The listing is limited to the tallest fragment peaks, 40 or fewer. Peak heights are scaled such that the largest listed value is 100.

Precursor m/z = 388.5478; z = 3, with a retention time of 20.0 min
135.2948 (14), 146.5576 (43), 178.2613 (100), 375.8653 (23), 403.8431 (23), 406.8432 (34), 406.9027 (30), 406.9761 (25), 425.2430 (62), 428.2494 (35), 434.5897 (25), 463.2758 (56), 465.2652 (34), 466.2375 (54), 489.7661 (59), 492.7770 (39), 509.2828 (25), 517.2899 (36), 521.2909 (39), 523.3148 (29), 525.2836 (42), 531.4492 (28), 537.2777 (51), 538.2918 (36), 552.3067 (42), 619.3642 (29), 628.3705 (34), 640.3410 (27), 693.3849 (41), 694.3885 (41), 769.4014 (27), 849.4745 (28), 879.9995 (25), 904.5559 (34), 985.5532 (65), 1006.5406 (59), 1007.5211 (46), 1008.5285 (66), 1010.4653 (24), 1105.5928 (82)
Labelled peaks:
- 628.3705: z(5)
- 428.2494: z(7)(2+) +RA
- 492.7770: z(8)(2+) +E
- 466.2375: c(3) +YER
- 537.2777: c(4) +A
- 693.3849: c(5) +R
- 849.4745: c(6) +R
- 425.2430: c(6)(2+)
- 489.7661: c(7)(2+) +E
- 525.2836: c(8)(2+) +A
- 985.5532: z(8)+1
Suggested sequence: YERARREAL, near certain
Mods: none
Formula: C49H82N18O15
Theoretical neutral mass: 1162.6207 Da
Precursor error: +0.7 ppm
Matched intensity: 32%
Bonds covered: 8 of 8
Observed mass: 1162.622 Da
Residues the ladder does not order: none

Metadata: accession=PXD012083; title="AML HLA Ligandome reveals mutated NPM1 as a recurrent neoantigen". Biological source: Homo sapiens. Sample conditions: clinical group: acute myeloid leukemia; extract: HLA-bound peptides (immunoprecipitation). Note that the peptides were measured with no protease digestion. Peptides were fragmented with EThcD.